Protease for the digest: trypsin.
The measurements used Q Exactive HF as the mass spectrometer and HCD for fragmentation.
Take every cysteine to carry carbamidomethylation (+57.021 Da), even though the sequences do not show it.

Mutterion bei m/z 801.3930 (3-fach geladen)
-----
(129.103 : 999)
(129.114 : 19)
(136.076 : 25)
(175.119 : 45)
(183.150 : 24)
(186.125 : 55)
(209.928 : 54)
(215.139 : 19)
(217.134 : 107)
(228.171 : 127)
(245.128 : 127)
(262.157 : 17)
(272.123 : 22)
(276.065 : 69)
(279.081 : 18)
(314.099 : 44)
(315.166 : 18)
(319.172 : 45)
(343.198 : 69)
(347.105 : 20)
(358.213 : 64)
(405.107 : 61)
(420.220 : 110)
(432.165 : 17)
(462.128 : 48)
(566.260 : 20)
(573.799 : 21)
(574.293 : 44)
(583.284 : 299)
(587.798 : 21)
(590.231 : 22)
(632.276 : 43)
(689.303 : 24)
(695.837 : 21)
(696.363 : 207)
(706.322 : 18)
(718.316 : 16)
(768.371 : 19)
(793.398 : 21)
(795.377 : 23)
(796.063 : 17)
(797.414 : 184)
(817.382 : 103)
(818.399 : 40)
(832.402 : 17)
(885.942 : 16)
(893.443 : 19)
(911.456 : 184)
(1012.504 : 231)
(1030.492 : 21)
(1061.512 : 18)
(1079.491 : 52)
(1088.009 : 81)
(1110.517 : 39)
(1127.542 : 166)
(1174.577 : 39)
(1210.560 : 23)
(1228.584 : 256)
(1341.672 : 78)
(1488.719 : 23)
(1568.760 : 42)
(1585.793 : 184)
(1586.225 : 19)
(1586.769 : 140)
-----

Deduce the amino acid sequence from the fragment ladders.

Precursor at m/z 801.3930 and 3+, hence neutral mass 2401.157 Da.

Beginning at water plus a proton (19.018), read the y ions from the C-terminus:
y1 175.119: +156.101 = R
y3 319.172: +144.053 = maybe G + S; order not shown
y4 420.220: +101.048 = T
y5 583.284: +163.064 = Y
y6 696.363: +113.079 = L/I
y7 797.414: +101.051 = T
y8 911.456: +114.042 = N
y9 1012.504: +101.048 = T
y10 1127.542: +115.038 = D
y11 1228.584: +101.042 = T
y12 1341.672: +113.088 = L/I
y14 1585.793: +244.121 = maybe F + P, or L/I + M; order not shown
Taking the last y ion from MH+ leaves 816.37 = an unread stretch

Starting from a proton (1.007), the b series reads from the N-terminus:
b2 228.171: +227.164 = maybe K + V; order not shown
b3 343.198: +115.027 = D
b5 632.276: +289.078 = maybe C(+57.02) + E; order not shown
b6 689.303: +57.027 = G
b7 817.382: +128.079 = K
b9 1061.512: +244.130 = maybe F + P, or L/I + M; order not shown
b10 1174.577: +113.065 = L/I

That gives <gap 227.164>D<gap 289.078>GK<gap 244.130>LTDTNTLYT<gap 144.053>R; these steps do not settle the rest. Any L could be I.

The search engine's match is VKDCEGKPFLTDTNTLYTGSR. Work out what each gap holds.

- VK: calculated 227.163, observed 227.164
- C(cam)E: calculated 289.073, observed 289.078
- PF: calculated 244.121, observed 244.130
- GS: calculated 144.053, observed 144.053
The whole peptide comes to 2401.158 Da, against 2401.157 measured.

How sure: high, 99%
Fragment matches: 175.119: y1; 319.172: y3; 420.220: y4; 583.284: y5; 696.363: y6; 797.414: y7; 911.456: y8; 1012.504: y9; 1127.542: y10; 1228.584: y11; 1341.672: y12; 1488.719: y13; 1585.793: y14; 793.398: y14^2; 885.942: y16^2; 1030.492: y18^2; 1088.009: y19^2; 768.371: y20^3; 228.171: b2; 343.198: b3; 632.276: b5; 689.303: b6; 817.382: b7; 1061.512: b9; 1174.577: b10; 587.798: b10^2; 695.837: b12^2; 245.128: y2-NH3; 566.260: y5-NH3; 893.443: y8-H2O; 1110.517: y10-NH3; 1210.560: y11-H2O; 1568.760: y14-NH3; 1079.491: y19-NH3^2; 795.377: p-H2O^3; 186.125: internal GK; 215.139: internal LT; 276.065: internal DC; 315.166: internal EGK; 347.105: internal CEG; 358.213: internal PFL; 405.107: internal DCE; 462.128: internal DCEG; 129.114: imm. R; 136.076: imm. Y